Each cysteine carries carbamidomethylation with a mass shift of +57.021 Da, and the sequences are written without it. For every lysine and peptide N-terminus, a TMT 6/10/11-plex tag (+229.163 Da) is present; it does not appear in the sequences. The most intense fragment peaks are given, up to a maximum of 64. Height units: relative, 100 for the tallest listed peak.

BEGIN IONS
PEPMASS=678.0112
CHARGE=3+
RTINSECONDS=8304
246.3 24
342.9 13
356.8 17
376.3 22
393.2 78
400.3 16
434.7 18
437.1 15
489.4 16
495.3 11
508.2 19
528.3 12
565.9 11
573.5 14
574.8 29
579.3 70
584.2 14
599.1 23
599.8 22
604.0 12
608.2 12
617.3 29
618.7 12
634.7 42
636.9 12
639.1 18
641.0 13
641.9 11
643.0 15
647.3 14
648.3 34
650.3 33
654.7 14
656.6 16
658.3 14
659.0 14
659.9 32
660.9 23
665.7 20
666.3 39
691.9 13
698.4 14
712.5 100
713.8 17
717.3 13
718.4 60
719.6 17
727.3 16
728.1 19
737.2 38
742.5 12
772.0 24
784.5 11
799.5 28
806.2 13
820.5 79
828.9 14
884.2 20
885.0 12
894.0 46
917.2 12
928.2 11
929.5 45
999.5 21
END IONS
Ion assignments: 246.3 (y2 +AR), 393.2 (y3 +F), 579.3 (y4 +W), 650.3 (y5 +A), 737.2 (y6 +S), 884.2 (y7 +F), 999.5 (y8 +D), 617.3 (y10^2 +SM[Oxidation]), 717.3 (y12^2 +IS), 400.3 (b2 +AV), 528.3 (b3 +Q), 712.5 (b5 +AI), 799.5 (b6 +S), 574.8 (b9^2 +SM[Oxidation]D), 648.3 (b10^2 +F), 691.9 (b11^2 +S), 727.3 (b12^2 +A), 820.5 (b13^2 +W), 894.0 (b14^2 +F), 929.5 (b15^2 +A), 718.4 (b12-H2O^2)
Sequences that fit:
1. AVQAISSM[Oxidation]DFSAWFAR	99%
Monoisotopic mass: 2031.0087 Da
Error: +1.5 ppm
Bonds covered: 13 of 15
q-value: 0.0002
Organism: Paratrimastix pyriformis

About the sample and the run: The sample originates from Paratrimastix pyriformis. Experimental condition: material: cells; tmt channels: differential centrifugation subcellular fractions (LOPIT). The peptides come from proteins digested with trypsin. Precursors were fragmented using CID; instrument: Orbitrap Fusion. MS2 resolution: low (0.5 m/z tolerance).